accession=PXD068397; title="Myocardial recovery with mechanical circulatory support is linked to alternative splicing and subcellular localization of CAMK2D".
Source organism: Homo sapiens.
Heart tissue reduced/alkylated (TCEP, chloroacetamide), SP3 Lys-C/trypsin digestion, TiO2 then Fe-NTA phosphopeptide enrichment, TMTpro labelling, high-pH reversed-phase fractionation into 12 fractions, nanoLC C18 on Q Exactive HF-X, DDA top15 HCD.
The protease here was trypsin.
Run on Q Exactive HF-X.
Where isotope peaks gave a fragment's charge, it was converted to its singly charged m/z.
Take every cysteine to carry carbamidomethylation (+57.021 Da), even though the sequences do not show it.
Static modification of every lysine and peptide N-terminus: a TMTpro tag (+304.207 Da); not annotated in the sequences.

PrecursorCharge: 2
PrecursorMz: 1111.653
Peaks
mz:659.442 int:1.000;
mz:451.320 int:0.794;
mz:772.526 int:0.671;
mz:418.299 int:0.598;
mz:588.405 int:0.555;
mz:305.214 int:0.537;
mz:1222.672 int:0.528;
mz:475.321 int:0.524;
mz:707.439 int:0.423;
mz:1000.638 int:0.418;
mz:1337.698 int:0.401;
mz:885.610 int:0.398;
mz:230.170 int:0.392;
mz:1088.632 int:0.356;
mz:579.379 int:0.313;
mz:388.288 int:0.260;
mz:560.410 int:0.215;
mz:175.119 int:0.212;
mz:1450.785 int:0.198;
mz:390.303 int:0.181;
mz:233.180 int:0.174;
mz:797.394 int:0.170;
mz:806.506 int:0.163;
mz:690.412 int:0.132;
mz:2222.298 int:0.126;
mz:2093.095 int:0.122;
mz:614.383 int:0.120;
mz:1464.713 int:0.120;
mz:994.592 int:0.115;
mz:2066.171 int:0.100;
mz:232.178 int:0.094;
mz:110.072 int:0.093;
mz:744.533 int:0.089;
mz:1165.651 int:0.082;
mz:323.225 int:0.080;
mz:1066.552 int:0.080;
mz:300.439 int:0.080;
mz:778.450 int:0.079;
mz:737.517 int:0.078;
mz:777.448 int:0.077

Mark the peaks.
{"y1 +K": 451.32, "y2 +Q": 579.38, "y3 +Q": 707.44, "y4 +V": 806.51, "y6 +ST": 994.59, "y8 +GN": 1165.65, "y9 +G": 1222.67, "y10 +N(+0.98)": 1337.70, "y11 +L": 1450.79, "b1 +L": 418.30, "b2 +G": 475.32, "b3 +I": 588.41, "b4 +A": 659.44, "b5 +I": 772.53, "b6 +L": 885.61, "b7 +N(+0.98)": 1000.64, "y3-17": 690.41, "a1": 390.30, "a3": 560.41, "a5": 744.53, "prec": 2222.30, "cleaved tag": 305.21}

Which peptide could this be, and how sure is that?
{"LGIAILN(+0.98)GGNSTVQQK": "99%"}

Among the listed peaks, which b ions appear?
b1, b2, b3, b4, b5, b6 and b7.

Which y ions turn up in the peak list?
y1, y2, y3, y4, y6, y8, y9, y10 and y11.